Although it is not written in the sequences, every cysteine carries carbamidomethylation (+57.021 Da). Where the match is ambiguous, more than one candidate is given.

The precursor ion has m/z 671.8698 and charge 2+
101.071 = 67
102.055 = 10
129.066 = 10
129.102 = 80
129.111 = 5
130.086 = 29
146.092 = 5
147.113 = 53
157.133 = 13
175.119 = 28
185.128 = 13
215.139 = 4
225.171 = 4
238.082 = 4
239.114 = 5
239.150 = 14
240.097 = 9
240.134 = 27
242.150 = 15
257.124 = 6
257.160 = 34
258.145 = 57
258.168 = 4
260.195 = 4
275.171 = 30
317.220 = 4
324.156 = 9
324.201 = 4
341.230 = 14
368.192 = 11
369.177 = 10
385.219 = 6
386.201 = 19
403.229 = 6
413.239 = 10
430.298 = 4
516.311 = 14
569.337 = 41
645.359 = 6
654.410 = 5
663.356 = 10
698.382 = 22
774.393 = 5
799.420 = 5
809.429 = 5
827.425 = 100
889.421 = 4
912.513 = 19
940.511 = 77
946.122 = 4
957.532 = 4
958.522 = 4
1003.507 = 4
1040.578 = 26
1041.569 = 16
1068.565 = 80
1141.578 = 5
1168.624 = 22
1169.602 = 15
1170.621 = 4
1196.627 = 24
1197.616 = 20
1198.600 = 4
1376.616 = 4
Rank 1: ALRIDEELQQK [0.99]
PTMs: none
Elemental formula: C57H99N17O20
Precursor error: -0.1 ppm
Intensity explained: 78%
Backbone bonds with an ion: 9 of 10
Measured neutral mass: 1341.725 Da
Order not fixed by the main ion series: A1-L2
Peak identities: y1 at 147.11, y2 at 275.17, y3 at 403.23, y4 at 516.31, y5 at 645.36, y6 at 774.39, y7 at 889.42, b2 at 185.13, b3 at 341.23, b5 at 569.34, b6 at 698.38, b7 at 827.43, b8 at 940.51, b9 at 1068.57, b10 at 1196.63, y1-H2O at 129.10, y1-NH3 at 130.09, y2-H2O at 257.16, y2-NH3 at 258.15, y3-H2O at 385.22, y3-NH3 at 386.20, y9-NH3 at 1141.58, b3-NH3 at 324.20, a2 at 157.13, a8 at 912.51, a9 at 1040.58, a10 at 1168.62, p-NH3 2+ at 663.36, int(LQ) at 242.15, int(QQ) at 257.12, imm Q at 101.07, imm E at 102.06

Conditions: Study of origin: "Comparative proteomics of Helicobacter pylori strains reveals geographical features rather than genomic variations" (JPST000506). Protease for the digest: trypsin.